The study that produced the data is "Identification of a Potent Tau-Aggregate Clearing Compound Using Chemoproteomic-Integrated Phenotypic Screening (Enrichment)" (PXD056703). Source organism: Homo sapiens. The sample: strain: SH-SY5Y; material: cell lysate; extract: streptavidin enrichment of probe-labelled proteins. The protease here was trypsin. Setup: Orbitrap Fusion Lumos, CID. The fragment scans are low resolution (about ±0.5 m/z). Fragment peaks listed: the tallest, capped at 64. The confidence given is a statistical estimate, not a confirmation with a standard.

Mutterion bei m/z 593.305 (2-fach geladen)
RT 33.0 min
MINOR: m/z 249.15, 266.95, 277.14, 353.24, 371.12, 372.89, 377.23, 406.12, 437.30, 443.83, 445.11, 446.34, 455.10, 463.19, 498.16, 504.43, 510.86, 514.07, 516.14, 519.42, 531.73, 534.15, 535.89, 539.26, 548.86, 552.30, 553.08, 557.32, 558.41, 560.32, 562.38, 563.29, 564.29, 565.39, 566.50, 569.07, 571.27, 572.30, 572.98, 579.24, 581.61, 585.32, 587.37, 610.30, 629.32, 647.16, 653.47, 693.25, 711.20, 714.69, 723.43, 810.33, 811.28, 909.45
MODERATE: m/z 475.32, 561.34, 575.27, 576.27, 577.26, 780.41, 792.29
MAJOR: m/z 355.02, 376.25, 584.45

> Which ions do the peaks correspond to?
376.25 -> y1, 475.32 -> y2, 576.27 -> y3, 723.43 -> y4, 780.41 -> y5, 909.45 -> y6, 277.14 -> b2, 406.12 -> b3, 463.19 -> b4, 610.30 -> b5, 711.20 -> b6, 810.33 -> b7, 445.11 -> b4-H2O, 693.25 -> b6-H2O, 792.29 -> b7-H2O, 249.15 -> a2, 584.45 -> precursor-H2O 2+, 377.23 -> y1 M+1, 811.28 -> b7 M+1

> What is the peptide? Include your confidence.
* FEEGM[Oxidation]TVK[TMT6plex] | 99%